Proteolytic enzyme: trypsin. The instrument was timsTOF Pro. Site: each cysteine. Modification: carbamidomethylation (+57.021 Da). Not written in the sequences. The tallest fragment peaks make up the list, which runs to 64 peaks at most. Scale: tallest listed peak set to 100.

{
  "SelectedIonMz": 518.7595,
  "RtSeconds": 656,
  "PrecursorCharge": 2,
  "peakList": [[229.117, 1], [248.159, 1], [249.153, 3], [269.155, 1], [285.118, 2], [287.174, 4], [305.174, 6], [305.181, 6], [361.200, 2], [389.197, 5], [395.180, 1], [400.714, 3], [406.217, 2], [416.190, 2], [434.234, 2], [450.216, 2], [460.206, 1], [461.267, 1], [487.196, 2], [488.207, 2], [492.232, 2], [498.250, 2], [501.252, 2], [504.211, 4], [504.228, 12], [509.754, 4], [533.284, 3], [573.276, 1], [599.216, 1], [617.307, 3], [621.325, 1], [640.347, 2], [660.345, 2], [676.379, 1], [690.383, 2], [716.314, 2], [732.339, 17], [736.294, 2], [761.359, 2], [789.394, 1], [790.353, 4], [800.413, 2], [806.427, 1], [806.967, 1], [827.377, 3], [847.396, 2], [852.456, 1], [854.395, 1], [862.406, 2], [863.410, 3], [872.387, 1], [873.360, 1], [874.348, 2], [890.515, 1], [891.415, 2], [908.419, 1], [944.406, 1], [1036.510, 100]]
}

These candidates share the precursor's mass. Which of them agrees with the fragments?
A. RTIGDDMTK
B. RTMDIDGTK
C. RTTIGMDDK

Candidate B. Matched fragment ions of the b and y series: 2 for A, 8 for B and 1 for C.

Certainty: confident
Fragment assignments:
248.159,y2
287.174,y3-H2O
305.181,y3
361.200,a3
389.197,b3
395.180,b7²⁺
487.196,b4-NH3
504.228,b4
509.754,prec-H2O²⁺
533.284,y5
617.307,b5
732.339,b6
761.359,y7-H2O
862.406,y8-H2O
872.387,b8-H2O
873.360,b8-NH3
1036.510,prec